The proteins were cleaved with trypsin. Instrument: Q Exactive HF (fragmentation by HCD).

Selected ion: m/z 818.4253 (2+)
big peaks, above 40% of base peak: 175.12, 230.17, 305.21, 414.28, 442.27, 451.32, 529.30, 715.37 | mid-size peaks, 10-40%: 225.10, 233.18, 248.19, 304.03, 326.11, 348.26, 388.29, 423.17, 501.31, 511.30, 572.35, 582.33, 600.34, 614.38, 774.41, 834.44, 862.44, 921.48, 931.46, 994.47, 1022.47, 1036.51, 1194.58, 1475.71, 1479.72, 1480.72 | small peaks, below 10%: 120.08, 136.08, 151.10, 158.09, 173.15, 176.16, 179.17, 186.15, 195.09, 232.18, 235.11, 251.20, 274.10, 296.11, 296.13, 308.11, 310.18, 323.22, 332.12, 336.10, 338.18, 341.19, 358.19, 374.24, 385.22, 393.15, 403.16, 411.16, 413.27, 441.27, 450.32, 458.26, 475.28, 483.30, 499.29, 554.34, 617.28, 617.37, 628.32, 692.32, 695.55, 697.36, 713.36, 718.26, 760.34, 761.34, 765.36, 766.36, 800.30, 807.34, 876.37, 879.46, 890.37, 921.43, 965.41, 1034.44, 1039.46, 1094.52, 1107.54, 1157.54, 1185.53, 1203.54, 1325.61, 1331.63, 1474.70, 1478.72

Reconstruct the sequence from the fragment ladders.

A neutral mass of 1634.836 Da follows from the precursor at m/z 818.4253 with charge 2+.

y fragments, read from the C-terminus, starting with one water and one proton (19.018):
y1 451.32: +432.30 = K(+304.21)
y2 614.38: +163.06 = Y
y3 774.41: +160.03 = C(+57.02)
y4 921.48: +147.07 = F
y5 1036.51: +115.03 = D
y6 1107.54: +71.03 = A
y7 1194.58: +87.04 = S
From the final y ion to the full peptide (MH+): 441.26 = H with the terminal +304.21

The b ladder begins at 1.007 (a proton) and is read from the N-terminus:
b1 442.27: +441.26 = H with the terminal +304.21
b2 529.30: +87.03 = S
b3 600.34: +71.04 = A
b4 715.37: +115.03 = D
b5 862.44: +147.07 = F
b6 1022.47: +160.03 = C(+57.02)
b7 1185.53: +163.06 = Y
From the last b ion to the whole peptide (MH+, less water): 432.30 = K(+304.21)

The peptide comes out as [TMTpro]-HSADFC[Carbamidomethyl]YK[TMTpro], calculated mass 1634.837 Da.

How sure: very high
Assigned peaks: b1 442.27 | b4 715.37 | a1 414.28 | intact tag 305.21 | y1 451.32 | b2 529.30 | y4 921.48 | y2 614.38 | y3 774.41 | b5 862.44 | y7 1194.58 | a2 501.31 | b3 600.34 | a5 834.44 | a3 572.35 | a6 994.47 | b3-H2O 582.33 | b2-H2O 511.30 | b6 1022.47 | y5 1036.51 | SAD internal 274.10 | a7 1157.54 | y6 1107.54 | Imm-Y 136.08 | Imm-F 120.08 | FC[Carbamidomethyl] internal 308.11 | b7 1185.53 | b4²⁺ 358.19 | b4-H2O 697.36